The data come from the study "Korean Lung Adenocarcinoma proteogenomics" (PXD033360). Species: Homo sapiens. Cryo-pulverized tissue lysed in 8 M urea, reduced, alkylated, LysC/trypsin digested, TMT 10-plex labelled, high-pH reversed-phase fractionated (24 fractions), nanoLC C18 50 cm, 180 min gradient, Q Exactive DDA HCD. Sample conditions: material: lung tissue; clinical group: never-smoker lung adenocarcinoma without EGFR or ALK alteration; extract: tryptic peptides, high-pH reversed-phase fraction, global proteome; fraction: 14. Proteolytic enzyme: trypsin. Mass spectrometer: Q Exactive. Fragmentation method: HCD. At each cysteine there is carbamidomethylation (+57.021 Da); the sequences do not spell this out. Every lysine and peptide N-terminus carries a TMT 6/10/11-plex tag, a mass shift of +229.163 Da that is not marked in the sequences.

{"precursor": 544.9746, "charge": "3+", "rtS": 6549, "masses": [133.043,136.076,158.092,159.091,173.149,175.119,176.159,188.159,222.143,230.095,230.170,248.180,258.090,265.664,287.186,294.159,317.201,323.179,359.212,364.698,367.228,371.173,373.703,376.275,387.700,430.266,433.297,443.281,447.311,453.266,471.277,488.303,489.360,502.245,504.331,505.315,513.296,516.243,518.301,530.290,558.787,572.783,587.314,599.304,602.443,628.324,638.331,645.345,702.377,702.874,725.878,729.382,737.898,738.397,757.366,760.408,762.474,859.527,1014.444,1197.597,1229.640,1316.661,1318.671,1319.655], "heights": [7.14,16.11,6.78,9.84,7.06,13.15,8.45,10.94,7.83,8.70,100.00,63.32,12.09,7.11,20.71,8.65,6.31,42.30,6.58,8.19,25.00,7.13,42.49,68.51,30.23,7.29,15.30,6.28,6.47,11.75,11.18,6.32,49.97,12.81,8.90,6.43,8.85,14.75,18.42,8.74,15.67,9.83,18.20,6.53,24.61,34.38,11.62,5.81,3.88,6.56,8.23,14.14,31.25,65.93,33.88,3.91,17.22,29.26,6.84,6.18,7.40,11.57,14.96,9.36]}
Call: SGRDEPCLLK
Est. probability: 99%
PTMs: only the fixed ones
Formula: C64[13C]8H123N17[15N]2O21S
Calculated mass: 1631.9071 Da
Precursor error: -3.1 ppm
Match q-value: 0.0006
Specificity: one end was not made by the enzyme
What each peak is: 230.170 [intact tag]; 376.275 [y1]; 489.360 [y2]; 323.179 [b4^2]; 628.324 [b4-NH3]; 757.366 [b5-NH3]; 387.700 [b5^2]; 859.527 [y5]; 602.443 [y3]; 762.474 [y4]; 516.243 [b7^2]; 572.783 [b8^2]; 513.296 [b3-NH3]; 430.266 [y5^2]; 133.043 [imm(C(cam))]; 371.173 [int. PCL]; 265.664 [b3^2]; 1014.444 [b7-NH3]; 317.201 [b1]; 645.345 [b4]